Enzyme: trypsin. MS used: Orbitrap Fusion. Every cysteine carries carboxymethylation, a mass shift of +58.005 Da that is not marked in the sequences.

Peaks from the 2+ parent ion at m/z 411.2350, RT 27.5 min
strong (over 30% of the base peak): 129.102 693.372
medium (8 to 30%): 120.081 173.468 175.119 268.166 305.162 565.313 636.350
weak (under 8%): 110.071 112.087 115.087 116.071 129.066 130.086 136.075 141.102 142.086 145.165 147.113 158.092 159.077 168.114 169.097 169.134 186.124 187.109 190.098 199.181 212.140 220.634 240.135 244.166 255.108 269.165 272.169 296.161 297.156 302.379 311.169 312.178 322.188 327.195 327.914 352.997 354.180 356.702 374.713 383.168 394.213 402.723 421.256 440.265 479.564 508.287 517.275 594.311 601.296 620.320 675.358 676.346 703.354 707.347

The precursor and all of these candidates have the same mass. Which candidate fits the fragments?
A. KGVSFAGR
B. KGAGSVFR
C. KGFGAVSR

Selected: B, KGAGSVFR. The number of matched b and y ions is 4 for A, 8 for B and 4 for C.

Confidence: 99%
Ion assignments: 112.087 (immonium R-NH3), 120.081 (immonium F), 129.066 (int. GA), 158.092 (y1-NH3), 168.114 (b2-H2O), 169.097 (b2-NH3), 175.119 (y1), 186.124 (b2), 187.109 (int. SV), 240.135 (b3-NH3), 297.156 (b4-NH3), 305.162 (y2-NH3), 322.188 (y2), 402.723 (precursor-NH3(2+)), 421.256 (y3), 508.287 (y4), 565.313 (y5), 636.350 (y6), 675.358 (y7-H2O), 676.346 (y7-NH3), 693.372 (y7)